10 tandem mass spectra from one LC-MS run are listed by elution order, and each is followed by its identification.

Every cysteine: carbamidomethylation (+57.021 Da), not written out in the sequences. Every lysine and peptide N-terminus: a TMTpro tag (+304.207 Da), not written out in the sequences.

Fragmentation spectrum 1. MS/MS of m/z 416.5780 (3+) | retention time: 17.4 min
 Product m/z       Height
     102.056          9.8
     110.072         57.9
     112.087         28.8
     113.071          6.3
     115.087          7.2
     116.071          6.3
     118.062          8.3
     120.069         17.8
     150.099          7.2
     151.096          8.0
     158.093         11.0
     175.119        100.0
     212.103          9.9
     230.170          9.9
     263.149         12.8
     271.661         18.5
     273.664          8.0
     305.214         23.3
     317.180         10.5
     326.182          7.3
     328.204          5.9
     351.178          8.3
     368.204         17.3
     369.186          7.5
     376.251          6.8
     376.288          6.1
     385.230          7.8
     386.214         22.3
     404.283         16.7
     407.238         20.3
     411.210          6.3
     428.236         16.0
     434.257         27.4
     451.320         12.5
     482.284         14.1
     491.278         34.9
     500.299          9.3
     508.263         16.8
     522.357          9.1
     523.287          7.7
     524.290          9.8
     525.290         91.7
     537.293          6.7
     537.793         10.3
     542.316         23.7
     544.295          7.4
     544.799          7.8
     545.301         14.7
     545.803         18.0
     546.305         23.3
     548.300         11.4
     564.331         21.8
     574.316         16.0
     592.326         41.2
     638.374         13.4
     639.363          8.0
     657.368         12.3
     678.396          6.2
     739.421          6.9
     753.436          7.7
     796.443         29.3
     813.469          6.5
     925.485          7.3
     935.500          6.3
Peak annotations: 175.12 = y(1) +R, 542.32 = y(4) +PNR, 271.66 = y(4) 2+, 328.20 = y(5) 2+ +L, 813.47 = y(7) +GT, 407.24 = y(7) 2+, 434.26 = b(1) +E, 491.28 = b(2) +G, 592.33 = b(3) +T, 158.09 = y(1)-NH3, 428.24 = y(3)-NH3, 525.29 = y(4)-NH3, 263.15 = y(4)-NH3 2+, 638.37 = y(5)-NH3, 739.42 = y(6)-NH3, 796.44 = y(7)-NH3, 574.32 = b(3)-H2O, 564.33 = a(3), 212.10 = internal-PN, 368.20 = internal-PNR, 102.06 = imm(E), 112.09 = imm(R-NH3), 305.21 = whole tag
Peptide matches: {"EGTLPNRR at M+1": "almost certain, 99%"}

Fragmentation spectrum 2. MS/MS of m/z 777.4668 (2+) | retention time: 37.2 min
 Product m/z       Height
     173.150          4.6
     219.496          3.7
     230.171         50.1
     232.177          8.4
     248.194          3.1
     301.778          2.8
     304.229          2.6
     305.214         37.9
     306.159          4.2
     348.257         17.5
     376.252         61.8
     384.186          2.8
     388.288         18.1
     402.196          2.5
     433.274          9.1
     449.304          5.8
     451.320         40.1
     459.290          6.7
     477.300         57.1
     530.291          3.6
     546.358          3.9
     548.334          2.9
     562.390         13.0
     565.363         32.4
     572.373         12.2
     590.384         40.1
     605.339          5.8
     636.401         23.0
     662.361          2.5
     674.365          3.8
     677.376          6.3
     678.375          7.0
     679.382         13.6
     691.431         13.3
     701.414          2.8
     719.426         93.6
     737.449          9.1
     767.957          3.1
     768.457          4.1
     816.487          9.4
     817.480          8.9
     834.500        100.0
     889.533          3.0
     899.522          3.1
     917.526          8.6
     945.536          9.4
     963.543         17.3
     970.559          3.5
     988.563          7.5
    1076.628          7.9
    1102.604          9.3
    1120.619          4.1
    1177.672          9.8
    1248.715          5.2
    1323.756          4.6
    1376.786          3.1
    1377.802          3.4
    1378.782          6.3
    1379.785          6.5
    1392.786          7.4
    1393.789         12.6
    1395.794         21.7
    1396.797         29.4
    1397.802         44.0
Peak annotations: 451.32 = y(1) +K, 565.36 = y(2) +N, 636.40 = y(3) +A, 737.45 = y(4) +T, 834.50 = y(5) +P, 963.54 = y(6) +E, 1076.63 = y(7) +I, 1177.67 = y(8) +T, 376.25 = b(1) +A, 477.30 = b(2) +T, 590.38 = b(3) +I, 719.43 = b(4) +E, 917.53 = b(6) +PT, 988.56 = b(7) +A, 1102.60 = b(8) +N, 548.33 = y(2)-NH3, 817.48 = y(5)-NH3, 945.54 = y(6)-H2O, 459.29 = b(2)-H2O, 572.37 = b(3)-H2O, 701.41 = b(4)-H2O, 899.52 = b(6)-H2O, 970.56 = b(7)-H2O, 348.26 = a(1), 449.30 = a(2), 562.39 = a(3), 691.43 = a(4), 889.53 = a(6), 767.96 = precursor-H2O 2+, 768.46 = precursor-NH3 2+, 384.19 = internal-PTAN, 305.21 = whole tag
Peptide matches: {"ATIEPTANK at M+1": "almost certain, 99%"}

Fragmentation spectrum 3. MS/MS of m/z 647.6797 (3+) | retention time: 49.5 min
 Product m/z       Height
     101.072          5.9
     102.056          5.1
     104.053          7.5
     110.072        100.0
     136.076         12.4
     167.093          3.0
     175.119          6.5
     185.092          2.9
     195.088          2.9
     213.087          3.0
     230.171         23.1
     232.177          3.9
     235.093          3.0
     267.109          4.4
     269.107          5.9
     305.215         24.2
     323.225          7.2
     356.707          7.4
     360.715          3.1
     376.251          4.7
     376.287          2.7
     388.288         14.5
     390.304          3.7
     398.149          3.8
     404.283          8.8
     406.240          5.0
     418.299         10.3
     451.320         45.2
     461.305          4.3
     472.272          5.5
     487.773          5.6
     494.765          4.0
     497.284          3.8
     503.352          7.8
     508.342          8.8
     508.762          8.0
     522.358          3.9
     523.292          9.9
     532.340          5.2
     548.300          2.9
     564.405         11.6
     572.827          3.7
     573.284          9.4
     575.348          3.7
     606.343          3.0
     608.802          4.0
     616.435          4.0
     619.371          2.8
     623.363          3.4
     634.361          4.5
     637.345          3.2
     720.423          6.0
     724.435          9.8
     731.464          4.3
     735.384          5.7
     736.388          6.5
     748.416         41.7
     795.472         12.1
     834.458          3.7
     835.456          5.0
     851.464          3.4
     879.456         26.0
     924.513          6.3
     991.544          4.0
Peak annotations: 451.32 = y(1) +K, 564.41 = y(2) +L, 724.44 = y(3) +C, 795.47 = y(4) +A, 924.51 = y(5) +E, 418.30 = b(1) +L, 532.34 = b(2) +N, 748.42 = b(4) +TD, 879.46 = b(5) +M, 508.76 = b(6) 2+ +H, 573.28 = b(7) 2+ +E, 608.80 = b(8) 2+ +A, 390.30 = a(1), 720.42 = a(4), 851.46 = a(5), 267.11 = internal-HE, 269.11 = internal-MH, 398.15 = internal-MHE, 102.06 = imm(E), 104.05 = imm(M), 110.07 = imm(H), 305.22 = whole tag
Peptide matches: {"LNTDMHEACLK at M+1": "almost certain, 99%"}

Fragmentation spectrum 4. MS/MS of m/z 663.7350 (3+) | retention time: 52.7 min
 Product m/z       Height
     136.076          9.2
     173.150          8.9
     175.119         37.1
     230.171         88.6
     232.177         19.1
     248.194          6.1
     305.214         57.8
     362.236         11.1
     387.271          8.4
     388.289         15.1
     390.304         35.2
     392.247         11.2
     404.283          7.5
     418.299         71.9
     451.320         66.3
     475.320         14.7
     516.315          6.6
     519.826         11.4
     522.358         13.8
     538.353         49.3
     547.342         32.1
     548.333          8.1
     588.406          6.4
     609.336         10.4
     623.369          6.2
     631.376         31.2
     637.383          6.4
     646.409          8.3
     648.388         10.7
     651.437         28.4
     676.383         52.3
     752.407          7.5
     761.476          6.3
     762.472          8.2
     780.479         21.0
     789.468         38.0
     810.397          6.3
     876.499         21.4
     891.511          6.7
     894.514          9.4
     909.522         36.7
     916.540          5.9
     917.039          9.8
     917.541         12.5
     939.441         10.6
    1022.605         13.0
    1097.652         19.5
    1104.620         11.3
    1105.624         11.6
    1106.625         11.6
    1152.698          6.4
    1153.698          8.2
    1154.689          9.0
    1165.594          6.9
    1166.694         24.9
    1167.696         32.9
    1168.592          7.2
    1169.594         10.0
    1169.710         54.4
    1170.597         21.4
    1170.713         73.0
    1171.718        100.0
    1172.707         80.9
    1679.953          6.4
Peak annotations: 451.32 = y(1) +K, 522.36 = y(2) +A, 637.38 = y(3) +D, 752.41 = y(4) +D, 392.25 = b(1) +S, 519.83 = b(4) 2+ +VKD, 305.21 = whole tag
Peptide matches: {"SVKDVVDDAK at M+1": "highly likely, 85%"}

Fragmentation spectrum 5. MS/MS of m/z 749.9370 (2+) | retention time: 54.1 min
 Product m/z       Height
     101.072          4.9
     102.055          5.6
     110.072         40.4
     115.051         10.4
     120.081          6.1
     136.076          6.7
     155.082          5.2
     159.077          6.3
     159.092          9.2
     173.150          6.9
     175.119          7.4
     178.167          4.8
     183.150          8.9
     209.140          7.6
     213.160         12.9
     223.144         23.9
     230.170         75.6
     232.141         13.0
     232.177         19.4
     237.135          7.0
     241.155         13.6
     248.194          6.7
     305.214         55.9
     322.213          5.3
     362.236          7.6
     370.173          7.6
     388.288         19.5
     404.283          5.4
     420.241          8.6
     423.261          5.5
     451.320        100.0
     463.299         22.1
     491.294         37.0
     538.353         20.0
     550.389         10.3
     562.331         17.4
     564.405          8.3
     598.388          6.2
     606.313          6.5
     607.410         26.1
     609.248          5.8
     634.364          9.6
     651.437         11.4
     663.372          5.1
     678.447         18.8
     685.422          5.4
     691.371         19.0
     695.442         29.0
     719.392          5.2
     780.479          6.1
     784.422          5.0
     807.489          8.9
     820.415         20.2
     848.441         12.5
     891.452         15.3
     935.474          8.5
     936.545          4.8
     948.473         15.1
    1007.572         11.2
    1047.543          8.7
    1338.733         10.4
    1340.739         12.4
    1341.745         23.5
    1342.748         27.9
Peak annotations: 451.32 = y(1) +K, 550.39 = y(2) +V, 607.41 = y(3) +G, 678.45 = y(4) +A, 807.49 = y(5) +E, 1007.57 = y(7) +AE, 491.29 = b(1) +W, 562.33 = b(2) +A, 691.37 = b(3) +E, 820.42 = b(4) +E, 891.45 = b(5) +A, 948.47 = b(6) +G, 1047.54 = b(7) +V, 463.30 = a(1), 663.37 = a(3), 102.06 = imm(E), 159.09 = imm(W), 305.21 = whole tag
Peptide matches: {"WAEEAGVK at M+1": "almost certain, 99%"}

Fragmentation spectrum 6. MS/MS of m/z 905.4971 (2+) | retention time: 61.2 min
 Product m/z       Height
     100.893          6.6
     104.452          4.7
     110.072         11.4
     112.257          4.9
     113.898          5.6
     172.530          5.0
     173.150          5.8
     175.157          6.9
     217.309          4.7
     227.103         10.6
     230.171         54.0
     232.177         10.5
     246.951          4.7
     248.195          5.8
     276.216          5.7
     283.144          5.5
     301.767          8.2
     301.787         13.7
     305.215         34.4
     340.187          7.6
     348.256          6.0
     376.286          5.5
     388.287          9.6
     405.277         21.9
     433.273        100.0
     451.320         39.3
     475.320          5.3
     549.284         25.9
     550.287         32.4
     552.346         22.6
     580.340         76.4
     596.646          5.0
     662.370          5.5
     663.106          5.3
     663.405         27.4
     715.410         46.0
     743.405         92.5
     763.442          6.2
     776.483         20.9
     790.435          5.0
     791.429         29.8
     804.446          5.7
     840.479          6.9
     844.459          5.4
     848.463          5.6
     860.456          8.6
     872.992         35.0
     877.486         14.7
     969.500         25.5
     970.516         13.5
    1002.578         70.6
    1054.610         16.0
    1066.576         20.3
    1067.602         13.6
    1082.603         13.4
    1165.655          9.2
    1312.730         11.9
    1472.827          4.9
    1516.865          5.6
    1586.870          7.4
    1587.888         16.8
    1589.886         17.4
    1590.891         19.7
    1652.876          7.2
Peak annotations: 451.32 = y(1) +K, 840.48 = y(4) +IM[Oxidation]E, 1066.58 = y(6) +PE, 433.27 = b(1) +Q, 580.34 = b(2) +F, 743.41 = b(3) +Y, 969.50 = b(5) +PE, 776.48 = y(4)-CH4SO, 1002.58 = y(6)-CH4SO, 405.28 = a(1), 552.35 = a(2), 715.41 = a(3), 872.99 = precursor-CH4SO 2+, 227.10 = internal-PE, 340.19 = internal-PEI, 305.22 = whole tag
Peptide matches: {"QFYPEIM[Oxidation]EK at M+1": "almost certain, 99%"}

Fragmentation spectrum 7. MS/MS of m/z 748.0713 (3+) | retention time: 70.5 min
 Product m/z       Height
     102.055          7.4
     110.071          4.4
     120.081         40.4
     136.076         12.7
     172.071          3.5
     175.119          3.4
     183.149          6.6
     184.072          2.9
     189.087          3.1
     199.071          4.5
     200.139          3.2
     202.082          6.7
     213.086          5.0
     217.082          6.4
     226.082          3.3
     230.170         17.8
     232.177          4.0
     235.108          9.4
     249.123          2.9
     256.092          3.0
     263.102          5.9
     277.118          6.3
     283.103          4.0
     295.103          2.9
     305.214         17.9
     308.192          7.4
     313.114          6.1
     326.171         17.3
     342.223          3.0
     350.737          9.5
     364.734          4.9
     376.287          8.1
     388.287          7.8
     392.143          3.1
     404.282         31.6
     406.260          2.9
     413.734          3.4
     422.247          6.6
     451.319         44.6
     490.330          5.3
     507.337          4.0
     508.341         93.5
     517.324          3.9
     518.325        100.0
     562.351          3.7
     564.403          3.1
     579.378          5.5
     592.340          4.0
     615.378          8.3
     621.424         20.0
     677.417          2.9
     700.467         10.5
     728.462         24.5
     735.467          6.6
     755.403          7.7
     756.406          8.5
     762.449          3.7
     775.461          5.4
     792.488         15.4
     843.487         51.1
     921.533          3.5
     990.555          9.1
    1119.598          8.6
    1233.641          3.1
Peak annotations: 451.32 = y(1) +K, 508.34 = y(2) +G, 621.42 = y(3) +L, 735.47 = y(4) +N, 792.49 = y(5) +G, 921.53 = y(6) +E, 404.28 = b(1) +V, 518.33 = b(2) +N, 615.38 = b(3) +P, 728.46 = b(4) +I, 843.49 = b(5) +D, 990.56 = b(6) +F, 1119.60 = b(7) +E, 1233.64 = b(8) +N, 775.46 = y(5)-NH3, 376.29 = a(1), 490.33 = a(2), 700.47 = a(4), 172.07 = internal-GN, 184.07 = internal-NS-H2O, 189.09 = internal-SE-CO, 199.07 = internal-SE-H2O, 202.08 = internal-NS, 217.08 = internal-SE, 235.11 = internal-DF-CO, 249.12 = internal-FE-CO, 263.10 = internal-DF, 277.12 = internal-FE, 326.17 = internal-PID, 392.14 = internal-DFE, 102.06 = imm(E), 120.08 = imm(F), 305.21 = whole tag
Peptide matches: {"VNPIDFENSEGNLGK at M+1": "almost certain, 98%"}

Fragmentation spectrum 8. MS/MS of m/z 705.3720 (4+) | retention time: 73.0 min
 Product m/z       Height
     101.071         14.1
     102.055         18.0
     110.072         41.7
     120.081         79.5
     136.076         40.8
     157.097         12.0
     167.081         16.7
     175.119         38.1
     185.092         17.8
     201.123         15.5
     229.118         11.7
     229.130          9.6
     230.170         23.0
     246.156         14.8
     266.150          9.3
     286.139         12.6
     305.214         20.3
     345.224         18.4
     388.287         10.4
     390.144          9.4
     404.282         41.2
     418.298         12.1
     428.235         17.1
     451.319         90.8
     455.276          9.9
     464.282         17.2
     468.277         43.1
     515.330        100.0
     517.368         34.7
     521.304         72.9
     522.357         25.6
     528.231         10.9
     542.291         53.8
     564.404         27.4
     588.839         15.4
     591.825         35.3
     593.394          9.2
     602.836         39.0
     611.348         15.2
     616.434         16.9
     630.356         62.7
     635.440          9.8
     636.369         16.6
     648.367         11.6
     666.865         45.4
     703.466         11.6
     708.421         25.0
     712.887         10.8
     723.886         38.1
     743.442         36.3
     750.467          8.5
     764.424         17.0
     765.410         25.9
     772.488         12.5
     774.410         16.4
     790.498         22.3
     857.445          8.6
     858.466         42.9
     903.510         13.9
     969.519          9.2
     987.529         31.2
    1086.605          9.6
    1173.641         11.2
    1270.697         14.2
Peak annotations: 175.12 = y(1) +R, 246.16 = y(2) +A, 345.22 = y(3) +V, 515.33 = y(5) +GL, 630.36 = y(6) +D, 743.44 = y(7) +L, 858.47 = y(8) +D, 404.28 = b(1) +V, 517.37 = b(2) +I, 616.43 = b(3) +V, 703.47 = b(4) +S, 790.50 = b(5) +S, 464.28 = b(6) 2+ +H, 521.30 = b(7) 2+ +N, 602.84 = b(8) 2+ +Y, 666.87 = b(9) 2+ +Q, 723.89 = b(10) 2+ +N, 774.41 = b(11) 2+ +T, 229.13 = y(2)-NH3, 772.49 = b(5)-H2O, 455.28 = b(6)-H2O 2+, 765.41 = b(11)-H2O 2+, 857.45 = b(13)-H2O 2+, 157.10 = internal-PS-CO, 167.08 = internal-PS-H2O, 185.09 = internal-PS, 201.12 = internal-VE-CO, 229.12 = internal-VE, 286.14 = internal-TPS, 528.23 = internal-PSVED, 101.07 = imm(Q), 102.06 = imm(E), 110.07 = imm(H), 136.08 = imm(Y), 305.21 = whole tag
Peptide matches: {"VIVSSHNYQNTPSVEDLDGLVAR at M+1": "almost certain, 99%"}

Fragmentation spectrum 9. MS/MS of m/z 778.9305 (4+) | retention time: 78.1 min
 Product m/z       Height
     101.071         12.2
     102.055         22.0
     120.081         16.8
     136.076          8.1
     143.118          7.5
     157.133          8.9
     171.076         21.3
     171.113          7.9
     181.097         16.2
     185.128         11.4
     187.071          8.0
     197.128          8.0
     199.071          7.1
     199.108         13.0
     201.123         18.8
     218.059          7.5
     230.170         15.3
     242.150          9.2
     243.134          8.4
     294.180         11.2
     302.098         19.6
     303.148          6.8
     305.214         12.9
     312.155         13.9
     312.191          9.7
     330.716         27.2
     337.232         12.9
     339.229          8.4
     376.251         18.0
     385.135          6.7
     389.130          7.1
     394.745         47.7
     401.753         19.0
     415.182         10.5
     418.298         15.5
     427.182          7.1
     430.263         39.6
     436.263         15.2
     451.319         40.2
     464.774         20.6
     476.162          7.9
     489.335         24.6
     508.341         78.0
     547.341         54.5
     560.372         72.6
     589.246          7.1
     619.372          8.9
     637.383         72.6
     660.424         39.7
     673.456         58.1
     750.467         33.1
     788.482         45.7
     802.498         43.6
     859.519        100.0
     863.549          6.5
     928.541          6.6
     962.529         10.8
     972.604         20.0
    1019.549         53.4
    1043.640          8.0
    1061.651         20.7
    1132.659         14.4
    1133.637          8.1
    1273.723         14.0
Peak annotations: 451.32 = y(1) +K, 508.34 = y(2) +G, 637.38 = y(3) +E, 750.47 = y(4) +I, 863.55 = y(5) +L, 1061.65 = y(7) +PT, 376.25 = b(1) +A, 489.34 = b(2) +I, 560.37 = b(3) +A, 673.46 = b(4) +L, 802.50 = b(5) +E, 962.53 = b(6) +C, 1019.55 = b(7) +G, 619.37 = y(3)-H2O, 1043.64 = y(7)-H2O, 294.18 = internal-PTL-H2O, 302.10 = internal-DAD, 312.19 = internal-PTL, 389.13 = internal-SDAD, 415.18 = internal-DADL, 102.06 = imm(E), 305.21 = whole tag
Peptide matches: {"AIALECGILSSDADLSEPTLIEGK at M+2": "almost certain, 99%"}

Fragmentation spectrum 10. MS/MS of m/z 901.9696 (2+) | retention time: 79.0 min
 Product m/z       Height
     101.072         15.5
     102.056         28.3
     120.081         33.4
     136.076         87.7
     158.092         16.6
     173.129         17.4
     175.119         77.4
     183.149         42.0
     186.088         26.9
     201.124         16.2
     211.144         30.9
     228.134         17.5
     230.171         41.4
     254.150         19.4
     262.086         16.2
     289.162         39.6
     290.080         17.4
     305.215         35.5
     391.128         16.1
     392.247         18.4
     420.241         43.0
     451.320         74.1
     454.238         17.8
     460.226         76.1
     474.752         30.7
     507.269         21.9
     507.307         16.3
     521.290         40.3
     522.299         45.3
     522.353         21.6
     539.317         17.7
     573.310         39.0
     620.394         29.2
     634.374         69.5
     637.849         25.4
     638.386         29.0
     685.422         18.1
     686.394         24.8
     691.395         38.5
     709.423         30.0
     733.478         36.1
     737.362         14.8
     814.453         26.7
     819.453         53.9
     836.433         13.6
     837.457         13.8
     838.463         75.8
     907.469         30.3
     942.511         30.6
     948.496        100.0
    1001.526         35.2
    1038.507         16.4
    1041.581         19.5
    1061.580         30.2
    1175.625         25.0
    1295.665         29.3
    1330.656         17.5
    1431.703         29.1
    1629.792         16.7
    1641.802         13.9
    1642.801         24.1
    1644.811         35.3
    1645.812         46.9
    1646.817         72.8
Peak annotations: 175.12 = y(1) +R, 522.30 = y(4) +AYL, 1295.67 = y(11), 392.25 = b(1) +S, 507.27 = b(2) +D, 737.36 = b(4) +ET, 836.43 = b(5) +V, 907.47 = b(6) +A, 1038.51 = b(7) +M, 158.09 = y(1)-NH3, 948.50 = y(8)-H2O, 474.75 = y(8)-H2O 2+, 102.06 = imm(E), 136.08 = imm(Y), 305.22 = whole tag
Peptide matches: {"SDETVAMIEAYLR at M+1": "almost certain, 99%"}

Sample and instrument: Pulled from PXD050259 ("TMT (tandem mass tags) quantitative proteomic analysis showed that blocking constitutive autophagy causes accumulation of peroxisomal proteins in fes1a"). The sample was prepared from Arabidopsis thaliana. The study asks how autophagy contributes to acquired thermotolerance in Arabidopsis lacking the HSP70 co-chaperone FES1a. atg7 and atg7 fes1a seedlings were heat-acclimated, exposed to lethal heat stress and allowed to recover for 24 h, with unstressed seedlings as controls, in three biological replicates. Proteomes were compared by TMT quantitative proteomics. The sample: material: seedlings; medium: MS solid medium. Protease used: trypsin. Measured on Q Exactive HF (HCD).